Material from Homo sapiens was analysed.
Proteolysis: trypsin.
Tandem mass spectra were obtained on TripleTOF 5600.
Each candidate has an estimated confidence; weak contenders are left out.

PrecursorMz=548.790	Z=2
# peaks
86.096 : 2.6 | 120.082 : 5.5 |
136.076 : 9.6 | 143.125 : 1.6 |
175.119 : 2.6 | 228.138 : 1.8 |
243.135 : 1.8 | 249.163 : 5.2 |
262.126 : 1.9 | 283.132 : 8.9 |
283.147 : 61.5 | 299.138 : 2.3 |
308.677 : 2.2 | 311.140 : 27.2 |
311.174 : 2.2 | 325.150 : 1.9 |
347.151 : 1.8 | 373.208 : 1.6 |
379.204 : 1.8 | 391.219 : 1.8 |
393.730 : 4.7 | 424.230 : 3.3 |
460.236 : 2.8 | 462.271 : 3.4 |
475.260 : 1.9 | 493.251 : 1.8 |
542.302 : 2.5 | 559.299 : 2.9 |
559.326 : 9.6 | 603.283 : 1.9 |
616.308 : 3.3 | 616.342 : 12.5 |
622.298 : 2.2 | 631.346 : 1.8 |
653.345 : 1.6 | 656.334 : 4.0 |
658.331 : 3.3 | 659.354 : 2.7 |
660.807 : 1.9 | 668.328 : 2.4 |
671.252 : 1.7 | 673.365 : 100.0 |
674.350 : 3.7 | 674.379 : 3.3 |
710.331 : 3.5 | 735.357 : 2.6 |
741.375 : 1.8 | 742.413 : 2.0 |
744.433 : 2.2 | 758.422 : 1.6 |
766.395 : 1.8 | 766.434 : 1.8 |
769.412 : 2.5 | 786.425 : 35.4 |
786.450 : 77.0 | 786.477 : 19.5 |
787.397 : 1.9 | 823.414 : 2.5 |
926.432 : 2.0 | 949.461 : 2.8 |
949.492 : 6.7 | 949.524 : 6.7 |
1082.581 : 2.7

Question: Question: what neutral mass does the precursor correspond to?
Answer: The expression (m/z − 1.00728) × 2 evaluates to 1095.565 Da.

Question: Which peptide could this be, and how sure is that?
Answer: FYPVQISSR
Probability correct: 0.90
Competing matches: nothing close

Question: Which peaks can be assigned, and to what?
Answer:
86.096	immonium L/I
120.082	immonium F
136.076	immonium Y
175.119	y1
283.147	a2
311.140	b2
393.730	y7++
462.271	y4
475.260	y8++
769.412	y7-NH3
786.450	y7
949.524	y8

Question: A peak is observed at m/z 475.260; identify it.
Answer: m/z 475.260 is y8++: the last 8 residues (YPVQISSR), charge 2+.